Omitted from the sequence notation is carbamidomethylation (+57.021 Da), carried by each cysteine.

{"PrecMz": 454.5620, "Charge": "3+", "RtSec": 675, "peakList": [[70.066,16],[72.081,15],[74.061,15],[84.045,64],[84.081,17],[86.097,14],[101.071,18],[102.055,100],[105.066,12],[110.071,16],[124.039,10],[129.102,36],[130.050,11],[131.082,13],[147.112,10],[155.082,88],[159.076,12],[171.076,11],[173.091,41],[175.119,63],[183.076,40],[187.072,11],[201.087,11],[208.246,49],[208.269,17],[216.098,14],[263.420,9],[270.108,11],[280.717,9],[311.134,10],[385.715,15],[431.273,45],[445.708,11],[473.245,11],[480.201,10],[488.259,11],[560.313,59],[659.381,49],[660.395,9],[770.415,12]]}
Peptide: EAEGTSQVEAGKR 99%
Elemental formula: C54H92N18O23 | Monoisotopic mass: 1360.6583 Da | Precursor error: +4.3 ppm | Protein: Caldesmon 1 (CALD1, A0ABI7WYJ1) | Organism: Felis catus | Stretches of unproven order: E1-A2, E3-G4, T5-Q7, A10-K12
Assignments: 175.12 = y1 | 431.27 = y4 | 560.31 = y5 | 659.38 = y6 | 488.26 = y9 2+ | 201.09 = b2 | 770.42 = y7-NH3 | 385.72 = y7-NH3 2+ | 183.08 = b2-H2O | 102.06 = a1 | 173.09 = a2 | 131.08 = int. GT-CO | 159.08 = int. GT | 187.07 = int. EG | 216.10 = int. SQ | 72.08 = V immonium | 74.06 = T immonium | 84.05 = E-H2O immonium | 84.08 = K-NH3 immonium | 101.07 = Q immonium

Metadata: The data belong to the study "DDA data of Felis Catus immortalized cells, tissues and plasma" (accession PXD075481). The sample under study is from Felis catus. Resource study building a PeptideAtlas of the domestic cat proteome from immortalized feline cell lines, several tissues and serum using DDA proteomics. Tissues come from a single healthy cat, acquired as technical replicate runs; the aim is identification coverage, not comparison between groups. Experimental condition: material: brain tissue; health: healthy. Cleaved with trypsin. Instrument and fragmentation method: Q Exactive HF, HCD.